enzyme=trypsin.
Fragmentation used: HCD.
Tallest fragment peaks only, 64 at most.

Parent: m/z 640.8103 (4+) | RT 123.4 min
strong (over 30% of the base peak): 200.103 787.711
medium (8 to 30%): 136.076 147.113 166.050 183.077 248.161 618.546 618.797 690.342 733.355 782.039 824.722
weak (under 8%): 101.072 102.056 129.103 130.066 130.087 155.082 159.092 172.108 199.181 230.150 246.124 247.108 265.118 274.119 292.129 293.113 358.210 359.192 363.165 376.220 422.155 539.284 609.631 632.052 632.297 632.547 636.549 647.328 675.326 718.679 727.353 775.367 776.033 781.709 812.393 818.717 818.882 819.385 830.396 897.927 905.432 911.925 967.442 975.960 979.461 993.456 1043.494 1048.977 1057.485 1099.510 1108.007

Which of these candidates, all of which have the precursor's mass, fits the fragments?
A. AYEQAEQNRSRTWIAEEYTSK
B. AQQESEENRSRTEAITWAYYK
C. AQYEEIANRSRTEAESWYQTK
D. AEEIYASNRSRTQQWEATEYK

It is C, AQYEEIANRSRTEAESWYQTK.

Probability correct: 0.99
Explained peaks:
  787.711 y19+++
  200.103 b2
  183.077 b2-NH3
  733.355 y18+++
  136.076 imm Y
  248.161 y2
  690.342 y17+++
  147.113 y1
  129.103 y1-H2O
  159.092 imm W
  130.087 y1-NH3
  647.328 y16+++
  830.396 y20+++
  274.119 int(SW)
  539.284 y4
  172.108 a2
  101.072 imm Q
  230.150 y2-H2O
  265.118 int(YE-CO)
  359.192 y3-NH3
  293.113 int(YE)
  609.631 y15+++
  358.210 y3-H2O
  246.124 int(SW-CO)
  376.220 y3
  812.393 y6
  363.165 b3
  102.056 imm E
  292.129 int(QY)
  636.549 precursor-NH3++++
  905.432 y15-NH3++
  422.155 int(YEE)